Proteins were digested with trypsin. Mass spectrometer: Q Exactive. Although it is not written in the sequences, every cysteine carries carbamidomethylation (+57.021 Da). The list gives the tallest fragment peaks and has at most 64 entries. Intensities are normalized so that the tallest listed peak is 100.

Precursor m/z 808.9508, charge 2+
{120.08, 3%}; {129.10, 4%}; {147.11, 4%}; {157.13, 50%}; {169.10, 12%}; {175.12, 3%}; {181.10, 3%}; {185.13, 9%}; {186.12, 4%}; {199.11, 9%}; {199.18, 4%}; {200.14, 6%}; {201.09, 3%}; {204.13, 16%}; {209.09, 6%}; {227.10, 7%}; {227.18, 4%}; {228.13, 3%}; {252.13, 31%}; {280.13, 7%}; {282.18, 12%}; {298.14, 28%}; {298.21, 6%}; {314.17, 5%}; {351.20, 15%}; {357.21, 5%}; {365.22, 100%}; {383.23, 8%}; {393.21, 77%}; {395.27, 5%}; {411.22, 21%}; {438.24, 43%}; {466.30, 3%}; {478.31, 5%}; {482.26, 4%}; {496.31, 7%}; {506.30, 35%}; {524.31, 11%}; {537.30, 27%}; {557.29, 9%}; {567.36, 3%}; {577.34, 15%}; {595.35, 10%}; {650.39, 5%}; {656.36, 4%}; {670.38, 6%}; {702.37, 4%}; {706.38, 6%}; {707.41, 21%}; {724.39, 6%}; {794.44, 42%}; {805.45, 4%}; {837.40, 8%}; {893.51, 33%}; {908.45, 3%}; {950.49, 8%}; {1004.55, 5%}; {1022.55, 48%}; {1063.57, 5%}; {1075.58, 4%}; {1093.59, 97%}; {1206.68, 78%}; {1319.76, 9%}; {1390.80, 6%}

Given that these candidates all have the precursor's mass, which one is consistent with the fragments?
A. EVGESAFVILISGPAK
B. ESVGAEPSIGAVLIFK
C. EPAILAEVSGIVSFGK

C
b and y ions with a match: 1 for A, 1 for B and 20 for C.

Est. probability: 99%
What each peak is:
- F immonium, 120.08
- y(1)-H2O, 129.10
- y(1), 147.11
- internal AI-CO, 157.13
- internal PA, 169.10
- internal AI, 185.13
- y(2)-H2O, 186.12
- a(2), 199.11
- internal IL-CO, 199.18
- internal AE, 201.09
- y(2), 204.13
- b(2)-H2O, 209.09
- b(2), 227.10
- internal IL, 227.18
- b(3)-H2O, 280.13
- internal PAI, 282.18
- b(3), 298.14
- internal AIL, 298.21
- internal LAE, 314.17
- y(3), 351.20
- internal VSGI, 357.21
- a(4), 383.23
- b(4)-H2O, 393.21
- internal PAIL, 395.27
- b(4), 411.22
- y(4), 438.24
- internal PAILA, 466.30
- a(5), 496.31
- b(5)-H2O, 506.30
- b(5), 524.31
- y(5), 537.30
- a(6), 567.36
- b(6)-H2O, 577.34
- b(6), 595.35
- y(6), 650.39
- b(7)-H2O, 706.38
- y(7), 707.41
- b(7), 724.39
- y(8), 794.44
- b(8)-H2O, 805.45
- y(9), 893.51
- y(10)-H2O, 1004.55
- y(10), 1022.55
- y(11)-H2O, 1075.58
- y(11), 1093.59
- y(12), 1206.68
- y(13), 1319.76
- y(14), 1390.80